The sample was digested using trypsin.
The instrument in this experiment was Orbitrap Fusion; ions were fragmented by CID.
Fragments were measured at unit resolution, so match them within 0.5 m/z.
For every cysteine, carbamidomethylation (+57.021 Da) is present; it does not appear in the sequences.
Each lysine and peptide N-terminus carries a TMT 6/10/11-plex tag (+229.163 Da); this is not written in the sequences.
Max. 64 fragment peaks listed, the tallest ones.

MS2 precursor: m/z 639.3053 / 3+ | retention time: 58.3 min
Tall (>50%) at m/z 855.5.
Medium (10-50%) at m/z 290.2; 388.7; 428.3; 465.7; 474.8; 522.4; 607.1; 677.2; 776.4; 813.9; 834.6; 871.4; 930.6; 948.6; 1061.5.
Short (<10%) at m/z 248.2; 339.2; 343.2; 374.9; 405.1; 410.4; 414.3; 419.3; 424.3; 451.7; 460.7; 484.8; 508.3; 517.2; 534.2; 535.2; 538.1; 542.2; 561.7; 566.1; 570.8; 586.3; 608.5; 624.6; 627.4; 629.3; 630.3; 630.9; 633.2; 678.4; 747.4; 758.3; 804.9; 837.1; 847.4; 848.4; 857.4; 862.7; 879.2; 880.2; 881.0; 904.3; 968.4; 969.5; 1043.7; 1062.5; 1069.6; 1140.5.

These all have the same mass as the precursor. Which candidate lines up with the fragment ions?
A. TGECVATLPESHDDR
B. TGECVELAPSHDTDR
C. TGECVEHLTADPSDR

Candidate A. Ion types: b and y; matched: 22 for A, 10 for B and 10 for C.

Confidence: 0.99
Assigned peaks: 855.5 [y7] | 813.9 [b13++] | 428.3 [y7++] | 465.7 [b7-H2O++] | 930.6 [b7-H2O] | 871.4 [b14++] | 474.8 [b7++] | 948.6 [b7] | 776.4 [b5] | 1061.5 [b8] | 522.4 [b8-H2O++] | 677.2 [b4] | 290.2 [y2] | 424.3 [b6++] | 847.4 [b6] | 1069.6 [y9] | 484.8 [y8++] | 629.3 [y5] | 968.4 [y8] | 804.9 [b13-H2O++] | 535.2 [y9++] | 1140.5 [y10] | 1062.5 [b8 isotope] | 517.2 [b3] | 542.2 [y4] | 630.3 [y5 isotope] | 678.4 [b4 isotope] | 848.4 [b6 isotope] | 969.5 [y8 isotope]